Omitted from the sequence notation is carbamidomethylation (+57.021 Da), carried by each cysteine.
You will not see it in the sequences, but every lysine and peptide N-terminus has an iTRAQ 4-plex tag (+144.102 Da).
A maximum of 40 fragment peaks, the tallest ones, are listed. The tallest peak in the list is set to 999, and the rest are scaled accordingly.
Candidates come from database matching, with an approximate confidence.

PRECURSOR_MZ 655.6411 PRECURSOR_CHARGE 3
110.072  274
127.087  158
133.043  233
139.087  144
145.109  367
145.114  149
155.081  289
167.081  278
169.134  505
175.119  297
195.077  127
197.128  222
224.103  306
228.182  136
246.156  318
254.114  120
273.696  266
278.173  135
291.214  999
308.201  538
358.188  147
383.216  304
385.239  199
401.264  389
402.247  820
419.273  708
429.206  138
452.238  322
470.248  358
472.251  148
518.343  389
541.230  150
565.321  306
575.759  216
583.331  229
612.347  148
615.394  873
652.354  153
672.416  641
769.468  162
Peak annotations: H immonium = 110.072, int(PG-CO) = 127.087, C(cam) immonium = 133.043, tag ion = 145.109, int(PG) = 155.081, int(PV-CO) = 169.134, int(PV) = 197.128, b1 = 246.156, y1 = 291.214, y4²⁺ = 308.201, b2 = 383.216, y6²⁺ = 385.239, y2-H2O = 401.264, y2-NH3 = 402.247, y2 = 419.273, b6²⁺ = 429.206, b3-H2O = 452.238, b3 = 470.248, y3 = 518.343, b4-H2O = 565.321, b4 = 583.331, y4 = 615.394, y5 = 672.416, y6 = 769.468
Proposed sequence: THSLCNGDS[Phospho]PGPVQK
Probability correct: 99%
PTMs: phosphorylation on S9; Chemical formula: C73[13C]6H130N23[15N]2O29PS; Theoretical neutral mass: 1963.9067 Da; Precursor mass error: -2.6 ppm; Explained intensity: 77%; Protein: Kazrin (Kazn, Q69ZS8); Species: Mus musculus; Precursor neutral mass: 1963.901 Da; Order taken from the database: C5-N6, G7-S9

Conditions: Taxon: Mus musculus. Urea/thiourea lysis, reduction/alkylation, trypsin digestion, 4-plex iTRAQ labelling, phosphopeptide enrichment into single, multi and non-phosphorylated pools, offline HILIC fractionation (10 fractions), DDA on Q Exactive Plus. The sample: material: primary astrocytes; extract: singly phosphorylated peptides; fraction: 2. Digestion enzyme: trypsin.